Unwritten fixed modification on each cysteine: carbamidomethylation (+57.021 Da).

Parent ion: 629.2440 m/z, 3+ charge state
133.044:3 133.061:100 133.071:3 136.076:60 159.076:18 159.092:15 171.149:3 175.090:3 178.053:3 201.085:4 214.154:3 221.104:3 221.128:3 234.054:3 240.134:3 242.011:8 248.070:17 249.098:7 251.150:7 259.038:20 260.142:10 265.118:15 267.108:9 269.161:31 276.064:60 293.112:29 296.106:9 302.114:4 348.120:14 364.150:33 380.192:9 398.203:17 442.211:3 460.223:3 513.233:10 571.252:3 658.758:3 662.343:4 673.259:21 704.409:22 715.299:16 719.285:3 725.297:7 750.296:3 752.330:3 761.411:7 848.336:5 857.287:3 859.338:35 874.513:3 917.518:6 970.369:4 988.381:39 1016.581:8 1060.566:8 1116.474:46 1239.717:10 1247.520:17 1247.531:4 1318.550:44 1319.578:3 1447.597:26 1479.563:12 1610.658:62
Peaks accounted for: y(12) at 1610.658, immonium Y at 136.076, b(2) at 276.064, y(8) at 1116.474, y(10) at 1318.550, y(7) at 988.381, y(6) at 859.338, int. YEA at 364.150, y(2) at 269.161, int. YE at 293.112, y(11) at 1447.597, y(5) at 673.259, y(9) at 1247.520, a(2) at 248.070, y(3) at 398.203, y(11)-H2O++ at 715.299, immonium W at 159.092, int. YE-CO at 265.118, y(4) at 513.233, int. MK at 260.142, int. EH at 267.108, y(3)-H2O at 380.192, int. EH-H2O at 249.098, y(2)-H2O at 251.150, y(7)-H2O at 970.369, int. EA at 201.085, immonium C(cam) at 133.044, int. EAMK at 460.223
Best match: DCYEAMKEWCDEHL
P(correct): 0.99
Next best: none
Modifications: only the fixed ones
Calculated monoisotopic mass: 1884.7117 Da
Matched intensity: 67%
Backbone bonds with an ion: 11 of 13
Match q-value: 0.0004
Protein match: Barrier-to-autointegration factor 1 (NEMVEDRAFT_v1g195148, A7T0B6)
Protein positions: 74-87
Neutral mass: 1884.710 Da

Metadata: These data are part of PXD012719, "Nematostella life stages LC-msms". Organism: Nematostella vectensis. The proteins underwent trypsin digestion. Instrument | Q Exactive. Processing: isotope clusters collapsed and converted to charge 1; other peaks left as measured.